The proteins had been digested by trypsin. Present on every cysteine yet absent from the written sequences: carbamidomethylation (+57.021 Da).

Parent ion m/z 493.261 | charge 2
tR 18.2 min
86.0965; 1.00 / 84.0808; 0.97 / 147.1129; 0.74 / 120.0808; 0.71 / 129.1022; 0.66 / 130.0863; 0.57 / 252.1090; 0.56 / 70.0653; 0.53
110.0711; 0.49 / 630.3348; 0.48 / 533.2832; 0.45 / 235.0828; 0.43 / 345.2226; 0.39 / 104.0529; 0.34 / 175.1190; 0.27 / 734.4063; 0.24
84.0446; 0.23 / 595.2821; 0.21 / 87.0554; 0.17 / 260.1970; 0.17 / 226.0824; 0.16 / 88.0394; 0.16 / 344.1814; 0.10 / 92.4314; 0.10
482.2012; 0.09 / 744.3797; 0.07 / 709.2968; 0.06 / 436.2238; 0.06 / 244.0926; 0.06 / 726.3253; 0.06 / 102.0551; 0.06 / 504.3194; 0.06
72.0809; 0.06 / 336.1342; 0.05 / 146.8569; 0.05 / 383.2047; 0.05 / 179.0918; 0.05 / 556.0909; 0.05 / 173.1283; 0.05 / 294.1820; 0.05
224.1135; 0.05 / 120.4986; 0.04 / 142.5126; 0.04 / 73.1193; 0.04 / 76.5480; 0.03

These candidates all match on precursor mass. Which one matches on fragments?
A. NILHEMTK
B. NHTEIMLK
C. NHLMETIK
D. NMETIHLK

The answer is NHTEIMLK, option B. The b and y ion matches total 1 for A, 8 for B, 5 for C and 3 for D.

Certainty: 0.99
Peak labels: 84.0446 = imm E-H2O | 84.0808 = imm K-NH3 | 86.0965 = imm L/I | 87.0554 = a1 | 102.0551 = imm E | 104.0529 = imm M | 110.0711 = imm H | 129.1022 = y1-H2O | 130.0863 = y1-NH3 | 147.1129 = y1 | 224.1135 = a2 | 235.0828 = b2-NH3 | 252.1090 = b2 | 260.1970 = y2 | 336.1342 = b3-NH3 | 344.1814 = TEI internal | 482.2012 = b4 | 504.3194 = y4 | 595.2821 = b5 | 709.2968 = b6-NH3 | 726.3253 = b6 | 734.4063 = y6